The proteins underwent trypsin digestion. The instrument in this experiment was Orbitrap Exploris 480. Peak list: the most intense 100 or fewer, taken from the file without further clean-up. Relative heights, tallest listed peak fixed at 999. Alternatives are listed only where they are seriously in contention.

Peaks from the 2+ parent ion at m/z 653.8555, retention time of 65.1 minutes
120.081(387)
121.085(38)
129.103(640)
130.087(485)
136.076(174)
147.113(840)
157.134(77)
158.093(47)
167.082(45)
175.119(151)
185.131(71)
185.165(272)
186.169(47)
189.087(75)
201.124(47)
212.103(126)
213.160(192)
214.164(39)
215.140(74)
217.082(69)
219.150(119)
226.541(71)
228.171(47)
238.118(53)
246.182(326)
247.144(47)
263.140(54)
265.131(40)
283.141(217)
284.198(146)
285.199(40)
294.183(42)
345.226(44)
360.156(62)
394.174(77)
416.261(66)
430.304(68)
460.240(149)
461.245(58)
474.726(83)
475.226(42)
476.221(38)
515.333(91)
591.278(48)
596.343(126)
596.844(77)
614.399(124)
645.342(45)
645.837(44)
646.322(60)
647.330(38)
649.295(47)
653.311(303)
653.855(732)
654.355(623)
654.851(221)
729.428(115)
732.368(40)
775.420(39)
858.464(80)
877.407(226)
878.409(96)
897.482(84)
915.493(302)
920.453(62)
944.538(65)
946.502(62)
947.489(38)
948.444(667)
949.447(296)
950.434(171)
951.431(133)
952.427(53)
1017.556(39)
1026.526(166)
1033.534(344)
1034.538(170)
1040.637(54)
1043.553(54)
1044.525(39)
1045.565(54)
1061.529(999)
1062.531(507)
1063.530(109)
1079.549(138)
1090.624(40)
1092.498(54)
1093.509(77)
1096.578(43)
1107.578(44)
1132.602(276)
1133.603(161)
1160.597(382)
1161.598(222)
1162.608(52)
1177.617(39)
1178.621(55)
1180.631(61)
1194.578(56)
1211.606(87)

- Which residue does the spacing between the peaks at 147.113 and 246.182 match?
  gap=99.069; residue=valine (V); residue mass=99.068

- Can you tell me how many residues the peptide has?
  11 residues long.

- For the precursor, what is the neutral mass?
  Computed: 1305.696 Da. Method: (m/z − 1.00728) × 2.

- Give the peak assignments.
  y1+	147.113
y2+	246.182
y4+	430.304
y9+	1090.624
y10++	596.343
b2+	217.082
b5+	649.295
b7+	877.407
b8+	948.444
b8++	474.726
b9+	1061.529
b10+	1160.597
y1-H2O+	129.103
y1-NH3+	130.087
y2-H2O+	228.171
a2+	189.087
a8+	920.453
a9+	1033.534
a10+	1132.602
precursor-NH3++	645.342
precursor++	653.855
internal AL-CO	157.134
internal AL	185.131
immonium F	120.081
immonium F iso1	121.085
b8++ iso1	475.226
y10++ iso1	596.844
precursor++ iso1	654.355
precursor++ iso2	654.851
b7+ iso1	878.409
b8+ iso1	949.447
a9+ iso1	1034.538
b9+ iso1	1062.531
b9+ iso2	1063.530
a10+ iso1	1133.603
b10+ iso1	1161.598
b10+ iso2	1162.608

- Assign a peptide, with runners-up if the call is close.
  DTFERVEALVK
Probability correct: 99%
Not ruled out: none
Likely co-fragmented peptide: VIAAPFDMPSEK, charge 2, m/z 652.83; its peaks: b2+ 213.160, b3+ 284.198, y4+ 460.240, y5+ 591.278, y8+ 950.434, y10+ 1092.498